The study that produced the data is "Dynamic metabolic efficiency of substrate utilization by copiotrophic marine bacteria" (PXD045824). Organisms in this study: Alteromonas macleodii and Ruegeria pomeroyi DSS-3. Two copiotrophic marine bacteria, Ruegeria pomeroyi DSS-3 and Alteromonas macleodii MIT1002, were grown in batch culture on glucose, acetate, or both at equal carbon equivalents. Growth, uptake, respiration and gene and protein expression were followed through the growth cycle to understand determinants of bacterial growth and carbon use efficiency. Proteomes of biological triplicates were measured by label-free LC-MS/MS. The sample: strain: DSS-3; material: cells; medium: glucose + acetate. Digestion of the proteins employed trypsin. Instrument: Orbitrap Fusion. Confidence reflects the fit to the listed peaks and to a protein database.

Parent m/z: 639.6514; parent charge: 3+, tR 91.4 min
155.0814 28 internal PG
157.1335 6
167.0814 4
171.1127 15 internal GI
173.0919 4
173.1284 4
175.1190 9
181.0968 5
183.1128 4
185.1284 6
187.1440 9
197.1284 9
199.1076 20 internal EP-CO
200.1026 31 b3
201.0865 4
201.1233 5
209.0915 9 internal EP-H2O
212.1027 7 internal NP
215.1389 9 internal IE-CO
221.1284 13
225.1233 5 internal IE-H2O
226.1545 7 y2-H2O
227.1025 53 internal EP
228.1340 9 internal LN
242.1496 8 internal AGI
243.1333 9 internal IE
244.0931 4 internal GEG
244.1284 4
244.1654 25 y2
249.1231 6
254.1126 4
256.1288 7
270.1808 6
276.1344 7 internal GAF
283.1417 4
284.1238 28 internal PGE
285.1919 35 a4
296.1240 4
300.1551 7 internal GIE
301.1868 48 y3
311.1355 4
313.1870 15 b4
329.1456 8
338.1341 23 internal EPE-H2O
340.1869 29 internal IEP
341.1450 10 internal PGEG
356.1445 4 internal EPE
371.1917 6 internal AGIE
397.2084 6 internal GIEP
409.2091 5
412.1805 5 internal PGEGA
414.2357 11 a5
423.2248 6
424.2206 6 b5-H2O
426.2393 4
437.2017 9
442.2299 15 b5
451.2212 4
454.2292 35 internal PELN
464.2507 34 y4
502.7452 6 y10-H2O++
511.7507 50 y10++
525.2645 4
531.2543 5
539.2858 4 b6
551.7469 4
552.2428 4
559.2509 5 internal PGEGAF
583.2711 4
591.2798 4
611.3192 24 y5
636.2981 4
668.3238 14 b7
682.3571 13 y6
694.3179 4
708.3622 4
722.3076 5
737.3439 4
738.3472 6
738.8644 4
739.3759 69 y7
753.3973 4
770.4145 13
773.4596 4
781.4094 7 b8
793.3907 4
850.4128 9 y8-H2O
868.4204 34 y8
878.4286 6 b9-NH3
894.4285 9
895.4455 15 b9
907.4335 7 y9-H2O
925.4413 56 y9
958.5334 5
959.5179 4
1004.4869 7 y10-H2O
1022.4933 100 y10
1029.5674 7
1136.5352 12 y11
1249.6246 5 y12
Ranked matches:
1. AAGIEPELNPGEGAFYGPK: confident
Modified residues: none
Chemical formula: C87H129N21O28
Calculated monoisotopic mass: 1915.9316 Da
Mass error: +0.4 ppm
Matched intensity: 79%
Bond coverage: 15 of 18
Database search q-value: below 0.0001